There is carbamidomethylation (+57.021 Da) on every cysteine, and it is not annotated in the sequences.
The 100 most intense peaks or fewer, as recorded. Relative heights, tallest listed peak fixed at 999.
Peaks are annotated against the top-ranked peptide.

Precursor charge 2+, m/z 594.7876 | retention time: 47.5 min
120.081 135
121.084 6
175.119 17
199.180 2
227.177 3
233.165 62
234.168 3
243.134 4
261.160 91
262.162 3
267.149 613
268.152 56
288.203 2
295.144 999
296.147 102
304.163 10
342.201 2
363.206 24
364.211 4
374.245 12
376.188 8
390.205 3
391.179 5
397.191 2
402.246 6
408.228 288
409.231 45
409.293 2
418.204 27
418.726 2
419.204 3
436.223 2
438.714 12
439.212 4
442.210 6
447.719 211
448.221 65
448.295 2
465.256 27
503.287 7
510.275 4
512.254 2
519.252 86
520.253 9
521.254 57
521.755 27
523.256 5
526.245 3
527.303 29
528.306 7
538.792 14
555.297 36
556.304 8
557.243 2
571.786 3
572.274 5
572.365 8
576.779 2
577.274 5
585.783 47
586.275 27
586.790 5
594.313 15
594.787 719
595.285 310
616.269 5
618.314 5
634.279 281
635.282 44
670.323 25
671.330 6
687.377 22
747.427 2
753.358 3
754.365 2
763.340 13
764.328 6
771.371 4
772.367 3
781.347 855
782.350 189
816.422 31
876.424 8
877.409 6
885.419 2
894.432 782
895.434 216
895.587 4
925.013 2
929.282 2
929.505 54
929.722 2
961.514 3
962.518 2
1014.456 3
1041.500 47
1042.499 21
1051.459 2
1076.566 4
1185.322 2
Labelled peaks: 120.081: F immonium; 121.084: F immonium isotope; 175.119: y1; 233.165: FI-CO internal; 234.168: FI-CO internal isotope; 261.160: FI internal; 262.162: FI internal isotope; 267.149: a2; 268.152: a2 isotope; 295.144: b2; 296.147: b2 isotope; 304.163: y2; 376.188: IFD internal; 391.179: y6++; 408.228: b3; 409.231: b3 isotope; 418.204: y3; 419.204: y3 isotope; 438.714: y7-H2O++; 439.212: y7-H2O++ isotope; 447.719: y7++; 448.221: y7++ isotope; 512.254: y8-H2O++; 519.252: y4; 520.253: y4 isotope; 521.254: y8++; 521.755: y8++ isotope; 523.256: FIFD internal; 527.303: a4; 528.306: a4 isotope; 555.297: b4; 556.304: b4 isotope; 585.783: p-H2O++; 586.275: p-NH3++; 594.787: p++; 595.285: p++ isotope; 616.269: y5-H2O; 634.279: y5; 635.282: y5 isotope; 670.323: b5; 671.330: b5 isotope; 753.358: b6-H2O; 754.365: b6-H2O isotope; 763.340: y6-H2O; 764.328: y6-NH3; 771.371: b6; 781.347: y6; 782.350: y6 isotope; 876.424: y7-H2O; 877.409: y7-NH3; 885.419: b7; 894.432: y7; 895.434: y7 isotope; 1014.456: b8; 1041.500: y8; 1042.499: y8 isotope
Ranked matches:
#1 FFIFDTNER: 99%
Precursor error: -0.4 ppm
Bond coverage: 8 of 8
Stretches of unproven order: none

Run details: Sample details: run type: standard. Peptides were fragmented with HCD. Source: synthetic peptides.